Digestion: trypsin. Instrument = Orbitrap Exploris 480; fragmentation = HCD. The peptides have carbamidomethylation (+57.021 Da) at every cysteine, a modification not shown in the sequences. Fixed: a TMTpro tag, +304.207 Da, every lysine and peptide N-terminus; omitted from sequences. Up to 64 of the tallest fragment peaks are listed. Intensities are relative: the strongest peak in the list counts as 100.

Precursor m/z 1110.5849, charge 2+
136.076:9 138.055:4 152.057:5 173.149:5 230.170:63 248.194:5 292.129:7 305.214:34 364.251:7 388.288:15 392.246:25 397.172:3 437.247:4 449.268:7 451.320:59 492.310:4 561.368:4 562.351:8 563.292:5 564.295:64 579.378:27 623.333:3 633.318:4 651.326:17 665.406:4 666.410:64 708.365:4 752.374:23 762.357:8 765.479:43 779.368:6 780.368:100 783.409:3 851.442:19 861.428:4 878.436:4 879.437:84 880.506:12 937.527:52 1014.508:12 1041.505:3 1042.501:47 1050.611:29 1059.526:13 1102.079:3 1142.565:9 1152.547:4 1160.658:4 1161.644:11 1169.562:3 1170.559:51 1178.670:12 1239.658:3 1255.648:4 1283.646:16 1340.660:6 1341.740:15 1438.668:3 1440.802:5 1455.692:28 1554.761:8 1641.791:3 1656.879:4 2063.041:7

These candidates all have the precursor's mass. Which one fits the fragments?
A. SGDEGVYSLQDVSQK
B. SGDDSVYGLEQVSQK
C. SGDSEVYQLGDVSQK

C: SGDSEVYQLGDVSQK. In terms of matched b and y ions, the counts are 13 for A, 11 for B and 24 for C.

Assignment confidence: firm
Ion assignments:
m/z 451.32: y(1)
m/z 579.38: y(2)
m/z 666.41: y(3)
m/z 765.48: y(4)
m/z 880.51: y(5)
m/z 937.53: y(6)
m/z 1050.61: y(7)
m/z 1178.67: y(8)
m/z 1341.74: y(9)
m/z 1440.80: y(10)
m/z 1656.88: y(12)
m/z 392.25: b(1)
m/z 449.27: b(2)
m/z 564.30: b(3)
m/z 651.33: b(4)
m/z 780.37: b(5)
m/z 879.44: b(6)
m/z 1042.50: b(7)
m/z 1170.56: b(8)
m/z 1283.65: b(9)
m/z 1340.66: b(10)
m/z 1455.69: b(11)
m/z 1554.76: b(12)
m/z 1641.79: b(13)
m/z 561.37: y(2)-H2O
m/z 562.35: y(2)-NH3
m/z 1160.66: y(8)-H2O
m/z 1161.64: y(8)-NH3
m/z 633.32: b(4)-H2O
m/z 762.36: b(5)-H2O
m/z 861.43: b(6)-H2O
m/z 1152.55: b(8)-H2O
m/z 1438.67: b(11)-NH3
m/z 364.25: a(1)
m/z 623.33: a(4)
m/z 752.37: a(5)
m/z 851.44: a(6)
m/z 1014.51: a(7)
m/z 1142.57: a(8)
m/z 1255.65: a(9)
m/z 1102.08: prec-NH3²⁺
m/z 292.13: int. YQ
m/z 136.08: immonium Y
m/z 305.21: whole tag